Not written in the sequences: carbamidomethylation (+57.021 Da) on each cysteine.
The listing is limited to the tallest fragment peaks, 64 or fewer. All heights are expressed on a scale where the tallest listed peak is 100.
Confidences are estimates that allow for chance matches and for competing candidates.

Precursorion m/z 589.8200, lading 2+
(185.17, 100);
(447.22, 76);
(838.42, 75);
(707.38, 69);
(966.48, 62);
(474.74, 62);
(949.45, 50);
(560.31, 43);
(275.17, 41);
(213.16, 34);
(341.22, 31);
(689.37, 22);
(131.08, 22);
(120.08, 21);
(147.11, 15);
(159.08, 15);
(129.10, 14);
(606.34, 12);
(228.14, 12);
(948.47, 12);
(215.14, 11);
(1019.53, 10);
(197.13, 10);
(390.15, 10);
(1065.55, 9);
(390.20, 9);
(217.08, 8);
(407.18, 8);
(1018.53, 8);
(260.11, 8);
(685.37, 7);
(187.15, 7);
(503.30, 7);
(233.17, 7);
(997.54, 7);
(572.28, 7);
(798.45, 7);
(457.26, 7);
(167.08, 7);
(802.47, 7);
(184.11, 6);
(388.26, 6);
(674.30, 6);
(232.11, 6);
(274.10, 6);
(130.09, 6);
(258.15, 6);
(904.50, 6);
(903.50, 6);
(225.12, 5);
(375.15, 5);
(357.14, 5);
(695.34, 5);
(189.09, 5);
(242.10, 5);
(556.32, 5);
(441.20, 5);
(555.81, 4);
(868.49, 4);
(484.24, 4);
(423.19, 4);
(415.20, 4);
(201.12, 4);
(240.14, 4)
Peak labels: 147.11 [y1 +K] | 275.17 [y3 +GA] | 390.20 [y4 +D] | 447.22 [y5 +G] | 560.31 [y6 +I] | 707.38 [y7 +F] | 838.42 [y8 +M] | 966.48 [y9 +Q] | 1065.55 [y10 +V] | 213.16 [b2 +LV] | 341.22 [b3 +Q] | 129.10 [y1-H2O] | 130.09 [y1-NH3] | 201.12 [y2-NH3] | 258.15 [y3-NH3] | 689.37 [y7-H2O] | 948.47 [y9-H2O] | 949.45 [y9-NH3] | 474.74 [y9-H2O++] | 185.17 [a2] | 228.14 [int(VQ)] | 232.11 [int(QM-CO)] | 260.11 [int(QM)] | 407.18 [int(QMF)] | 120.08 [Imm-F]
Leading candidate: LVQMFIGDGAK
Assignment confidence: 0.99
Modified residues: none; Mass error: +7.6 ppm; Matched intensity: 74%; Protein: 26S proteasome regulatory subunit 6A (PSMC3, P17980); Location: 256-266; Stretches of unproven order: G9-A10

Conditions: Origin (species): Homo sapiens. Peptides were fragmented with HCD.